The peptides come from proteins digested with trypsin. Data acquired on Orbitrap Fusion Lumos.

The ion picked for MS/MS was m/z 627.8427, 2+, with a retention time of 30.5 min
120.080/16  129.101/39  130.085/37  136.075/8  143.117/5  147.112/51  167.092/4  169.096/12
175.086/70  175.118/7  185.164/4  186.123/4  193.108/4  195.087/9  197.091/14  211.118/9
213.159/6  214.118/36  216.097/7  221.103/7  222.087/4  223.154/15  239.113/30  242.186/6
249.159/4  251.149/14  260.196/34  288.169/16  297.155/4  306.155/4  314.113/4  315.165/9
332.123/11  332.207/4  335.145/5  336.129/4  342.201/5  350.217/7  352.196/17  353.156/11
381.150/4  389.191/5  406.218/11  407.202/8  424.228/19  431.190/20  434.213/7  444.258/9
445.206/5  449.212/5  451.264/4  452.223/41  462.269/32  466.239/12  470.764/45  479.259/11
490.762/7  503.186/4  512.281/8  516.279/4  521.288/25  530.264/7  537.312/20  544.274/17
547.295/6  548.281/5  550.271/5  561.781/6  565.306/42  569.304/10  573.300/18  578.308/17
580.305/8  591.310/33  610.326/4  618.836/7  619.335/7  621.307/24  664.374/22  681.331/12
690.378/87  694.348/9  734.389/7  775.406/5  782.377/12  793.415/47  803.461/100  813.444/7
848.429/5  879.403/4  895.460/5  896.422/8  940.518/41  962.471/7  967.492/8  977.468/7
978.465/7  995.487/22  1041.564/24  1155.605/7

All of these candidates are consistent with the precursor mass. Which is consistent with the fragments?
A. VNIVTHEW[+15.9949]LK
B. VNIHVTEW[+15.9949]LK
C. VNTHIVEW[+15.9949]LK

(C)
A count of matched b and y ions gives 12 for A, 12 for B and 19 for C.

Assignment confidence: fairly high, 90%
Identified fragments:
129.101 y1-H2O
130.085 y1-NH3
147.112 y1
185.164 int. IV-CO
186.123 a2
197.091 b2-NH3
211.118 int. TH-CO
213.159 int. IV
214.118 b2
216.097 int. NT
221.103 int. TH-H2O
223.154 int. HI-CO
239.113 int. TH
242.186 y2-H2O
251.149 int. HI
260.196 y2
297.155 b3-H2O
314.113 int. EW[+15.9949]-H2O
315.165 b3
332.123 int. EW[+15.9949]
335.145 int. NTH-H2O
342.201 int. IVE
350.217 int. HIV
352.196 int. THI
353.156 int. NTH
424.228 a4
431.190 int. VEW[+15.9949]
434.213 b4-H2O
444.258 y3-H2O
445.206 int. EW[+15.9949]L
451.264 int. THIV
452.223 b4
462.269 y3
466.239 int. NTHI
470.764 y7 2+
479.259 int. HIVE
512.281 y8-H2O 2+
521.288 y8 2+
537.312 a5
544.274 int. IVEW[+15.9949]
547.295 b5-H2O
548.281 b5-NH3
565.306 b5
569.304 y9-H2O 2+
573.300 y4-H2O
578.308 y9 2+
591.310 y4
618.836 p-H2O 2+
619.335 p-NH3 2+
664.374 b6
690.378 y5
775.406 b7-H2O
793.415 b7
803.461 y6
940.518 y7
967.492 a8
978.465 b8-NH3
995.487 b8
1041.564 y8
1155.605 y9